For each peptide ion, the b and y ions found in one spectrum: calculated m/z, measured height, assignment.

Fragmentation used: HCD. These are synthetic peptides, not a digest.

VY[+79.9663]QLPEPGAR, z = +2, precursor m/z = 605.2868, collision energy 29
175.119 5 y1+
313.666 1 y6++
343.105 26 b2+
400.230 25 y4+
471.164 57 b3+
529.273 3 y5+
584.248 14 b4+
626.326 100 y6+
681.301 2 b5+
739.410 20 y7+
867.468 17 y8+
1110.498 7 y9+

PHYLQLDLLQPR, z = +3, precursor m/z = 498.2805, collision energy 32
175.119 16 y1+
235.119 57 b2+
256.137 3 b4++
272.172 45 y2+
320.166 16 b5++
376.708 1 b6++
398.182 23 b3+
400.230 62 y3+
434.222 10 b7++
511.266 31 b4+
513.314 100 y4+
611.335 5 b10++
626.398 65 y5+
639.325 51 b5+
741.425 68 y6+
752.409 11 b6+
854.509 18 y7+
867.436 42 b7+
980.520 13 b8+

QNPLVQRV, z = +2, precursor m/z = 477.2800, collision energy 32
118.086 3 y1+
243.109 10 b2+
274.187 4 y2+
340.162 1 b3+
356.229 24 y6++
402.246 26 y3+
418.741 9 b7++
501.314 40 y4+
614.398 21 y5+
711.451 100 y6+
825.494 4 y7+
836.474 5 b7+

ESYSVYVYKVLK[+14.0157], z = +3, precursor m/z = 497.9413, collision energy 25
161.128 3 y1+
217.082 3 b2+
274.213 2 y2+
332.723 3 y5++
373.281 4 y3+
382.257 7 y6++
463.789 66 y7++
501.376 5 y4+
513.323 37 y8++
556.839 100 y9++
638.371 31 y10++
664.439 20 y5+
681.887 7 y11++
763.508 14 y6+
926.571 17 y7+
1025.639 2 y8+
1112.671 1 y9+

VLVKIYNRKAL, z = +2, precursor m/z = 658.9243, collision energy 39
132.102 2 y1+
213.160 94 b2+
312.228 6 b3+
331.234 5 y3+
439.266 2 y7++
487.335 4 y4+
503.314 28 y8++
552.848 13 y9++
553.407 5 b5+
593.377 3 b10++
601.378 15 y5+
609.390 4 y10++
764.441 99 y6+
877.525 100 y7+
1005.620 72 y8+
1104.689 40 y9+
1217.773 2 y10+

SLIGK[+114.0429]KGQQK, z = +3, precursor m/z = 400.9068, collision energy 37
147.113 52 y1+
201.123 55 b2+
275.171 21 y2+
371.235 13 b6++
415.746 79 y6++
444.257 67 y7++
460.251 89 y4+
463.775 5 b8++
500.799 28 y8++
588.346 100 y5+
830.484 30 y6+
887.506 50 y7+